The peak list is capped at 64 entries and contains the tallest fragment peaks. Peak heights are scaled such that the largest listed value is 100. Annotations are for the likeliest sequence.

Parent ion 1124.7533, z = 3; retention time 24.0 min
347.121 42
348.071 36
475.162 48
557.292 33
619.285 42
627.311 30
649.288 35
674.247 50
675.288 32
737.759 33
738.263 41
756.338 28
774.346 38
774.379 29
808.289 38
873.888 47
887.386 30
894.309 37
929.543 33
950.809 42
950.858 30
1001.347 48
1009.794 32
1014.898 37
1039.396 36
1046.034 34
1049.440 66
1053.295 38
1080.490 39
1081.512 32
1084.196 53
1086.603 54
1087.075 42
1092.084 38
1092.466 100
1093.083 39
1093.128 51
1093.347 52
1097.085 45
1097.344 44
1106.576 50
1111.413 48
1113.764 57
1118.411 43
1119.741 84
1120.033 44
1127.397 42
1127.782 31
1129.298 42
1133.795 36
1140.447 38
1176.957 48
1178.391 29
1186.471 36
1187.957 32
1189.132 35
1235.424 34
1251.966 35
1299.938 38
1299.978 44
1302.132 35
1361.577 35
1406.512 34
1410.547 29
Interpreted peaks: [(737.759, "y12²⁺"), (1178.391, "y19²⁺"), (1235.424, "y20²⁺ +N"), (1299.938, "y21²⁺ +E"), (475.162, "b4"), (675.288, "b6 +SL"), (774.346, "b7 +V"), (1014.898, "y17-H3PO4²⁺"), (756.338, "b7-H2O"), (1092.084, "parent-H3PO4³⁺"), (738.263, "y12²⁺ isotope")]
Sequences that fit:
1. TEDESLVENNDNIDET[Phospho]EGS[Phospho]EEDDKENDK (90%)
Mods: phosphorylation on T16 and phosphorylation on S19; Molecular formula: C125H196N34O71P2; Monoisotopic mass: 3371.2247 Da; Mass error: +4.0 ppm; Explained intensity: 15%; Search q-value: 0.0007; Source protein: Isoform 2 of Nuclear autoantigenic sperm protein (NASP, P49321-2); Measured neutral mass: 3371.238 Da

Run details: Taxonomy: Homo sapiens. The sample: strain: HEK293T; material: cell lysate; extract: TiO2 phosphopeptide enrichment. Proteolytic enzyme: trypsin.